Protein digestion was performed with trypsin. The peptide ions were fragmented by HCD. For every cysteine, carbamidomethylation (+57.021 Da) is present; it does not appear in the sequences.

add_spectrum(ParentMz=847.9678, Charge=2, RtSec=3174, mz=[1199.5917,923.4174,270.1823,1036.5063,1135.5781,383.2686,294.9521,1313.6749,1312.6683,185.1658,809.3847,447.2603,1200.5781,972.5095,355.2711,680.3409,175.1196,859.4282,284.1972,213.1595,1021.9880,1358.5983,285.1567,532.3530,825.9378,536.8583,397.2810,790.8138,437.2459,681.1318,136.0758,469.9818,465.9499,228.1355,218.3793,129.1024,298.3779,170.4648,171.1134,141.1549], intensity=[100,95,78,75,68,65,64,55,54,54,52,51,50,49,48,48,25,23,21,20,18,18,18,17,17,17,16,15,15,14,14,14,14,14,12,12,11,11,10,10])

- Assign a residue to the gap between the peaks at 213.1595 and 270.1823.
  A difference of 57.0228 is observed; it matches glycine (G), residue mass 57.0215.

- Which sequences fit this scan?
  LVGILYLNESGTM[Oxidation]LR
Estimated probability: 99%

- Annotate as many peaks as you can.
  - imm Y, 136.0758
- int(GI), 171.1134
- y1, 175.1196
- a2, 185.1658
- b2, 213.1595
- int(LN), 228.1355
- b3, 270.1823
- int(GIL), 284.1972
- a4, 355.2711
- b4, 383.2686
- int(GILY), 447.2603
- y6, 680.3409
- y7, 809.3847
- y8-CH4SO, 859.4282
- y8, 923.4174
- y9-CH4SO, 972.5095
- y9, 1036.5063
- y10-CH4SO, 1135.5781
- y10, 1199.5917
- y11, 1312.6683
- y11 isotope, 1313.6749

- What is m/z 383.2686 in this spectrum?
  The identity of the m/z 383.2686 peak is b4: the first 4 residues (LVGI), charge 1+.

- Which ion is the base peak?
  The signal at m/z 1199.5917 corresponds to y10, namely the last 10 residues (YLNESGTMLR), charge 1+.